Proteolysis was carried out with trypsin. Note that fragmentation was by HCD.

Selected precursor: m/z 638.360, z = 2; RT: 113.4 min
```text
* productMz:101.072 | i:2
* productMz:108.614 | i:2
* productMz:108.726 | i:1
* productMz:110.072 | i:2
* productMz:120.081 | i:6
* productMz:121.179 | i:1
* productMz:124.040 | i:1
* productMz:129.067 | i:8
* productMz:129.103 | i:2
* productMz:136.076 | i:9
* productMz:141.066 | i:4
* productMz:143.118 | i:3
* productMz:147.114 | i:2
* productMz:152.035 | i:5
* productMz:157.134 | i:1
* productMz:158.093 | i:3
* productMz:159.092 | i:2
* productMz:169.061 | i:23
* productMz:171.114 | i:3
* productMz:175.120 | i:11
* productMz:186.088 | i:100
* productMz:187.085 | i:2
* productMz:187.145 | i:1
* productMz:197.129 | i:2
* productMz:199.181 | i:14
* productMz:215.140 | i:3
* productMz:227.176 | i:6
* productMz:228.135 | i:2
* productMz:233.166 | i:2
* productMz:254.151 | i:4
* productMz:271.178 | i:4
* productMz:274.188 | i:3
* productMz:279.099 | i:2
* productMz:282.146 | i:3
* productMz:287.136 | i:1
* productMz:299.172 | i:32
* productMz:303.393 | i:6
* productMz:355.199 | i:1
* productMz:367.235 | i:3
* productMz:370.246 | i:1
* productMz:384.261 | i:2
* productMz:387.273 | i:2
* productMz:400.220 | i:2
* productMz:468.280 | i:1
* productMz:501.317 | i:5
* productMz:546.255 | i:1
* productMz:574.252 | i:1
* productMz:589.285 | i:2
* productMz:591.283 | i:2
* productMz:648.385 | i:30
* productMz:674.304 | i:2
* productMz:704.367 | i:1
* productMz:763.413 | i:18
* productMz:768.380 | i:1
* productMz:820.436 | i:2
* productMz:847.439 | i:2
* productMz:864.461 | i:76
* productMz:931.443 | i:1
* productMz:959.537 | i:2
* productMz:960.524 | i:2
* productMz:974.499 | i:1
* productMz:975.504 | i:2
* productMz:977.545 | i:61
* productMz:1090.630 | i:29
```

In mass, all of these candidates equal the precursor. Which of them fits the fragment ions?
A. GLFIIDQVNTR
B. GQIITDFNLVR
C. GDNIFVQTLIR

B, i.e. GQIITDFNLVR.

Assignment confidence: 99%
Annotation: 175.12 y1, 274.19 y2, 387.27 y3, 501.32 y4, 648.39 y5, 763.41 y6, 864.46 y7, 977.55 y8, 1090.63 y9, 186.09 b2, 299.17 b3, 370.25 y3-NH3, 847.44 y7-NH3, 959.54 y8-H2O, 960.52 y8-NH3, 169.06 b2-NH3, 282.15 b3-NH3, 158.09 a2, 271.18 a3, 187.15 int(IT-CO), 197.13 int(IT-H2O), 199.18 int(II-CO), 215.14 int(IT), 227.18 int(II), 228.14 int(NL), 101.07 imm(Q), 120.08 imm(F)